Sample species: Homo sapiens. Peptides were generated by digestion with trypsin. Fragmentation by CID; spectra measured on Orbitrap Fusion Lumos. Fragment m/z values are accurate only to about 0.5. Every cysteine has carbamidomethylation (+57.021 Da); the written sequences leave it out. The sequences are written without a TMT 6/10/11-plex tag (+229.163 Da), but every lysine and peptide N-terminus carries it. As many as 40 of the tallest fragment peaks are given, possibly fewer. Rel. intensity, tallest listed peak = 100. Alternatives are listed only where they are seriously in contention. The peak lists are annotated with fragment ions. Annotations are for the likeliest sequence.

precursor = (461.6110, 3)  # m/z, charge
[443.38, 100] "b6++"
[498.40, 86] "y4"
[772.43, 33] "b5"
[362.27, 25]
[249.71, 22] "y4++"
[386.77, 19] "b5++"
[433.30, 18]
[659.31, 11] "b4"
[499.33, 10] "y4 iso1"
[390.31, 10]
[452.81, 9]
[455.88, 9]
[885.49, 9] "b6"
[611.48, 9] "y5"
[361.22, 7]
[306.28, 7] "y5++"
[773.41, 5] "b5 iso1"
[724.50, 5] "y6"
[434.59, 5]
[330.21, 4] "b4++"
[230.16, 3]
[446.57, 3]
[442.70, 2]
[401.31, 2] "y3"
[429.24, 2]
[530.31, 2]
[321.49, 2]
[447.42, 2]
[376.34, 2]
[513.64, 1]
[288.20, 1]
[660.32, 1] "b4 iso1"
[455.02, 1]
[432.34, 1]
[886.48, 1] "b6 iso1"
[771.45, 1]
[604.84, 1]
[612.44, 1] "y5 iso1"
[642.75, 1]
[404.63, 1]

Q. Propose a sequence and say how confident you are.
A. {"ENGELLPILR": "very high"}

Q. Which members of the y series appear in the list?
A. y3, y4, y5 and y6.

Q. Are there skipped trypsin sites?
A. It has none.

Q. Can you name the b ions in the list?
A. b4, b5 and b6.

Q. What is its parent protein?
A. Glutaredoxin-3 (GLRX3, O76003), residues 323 to 332.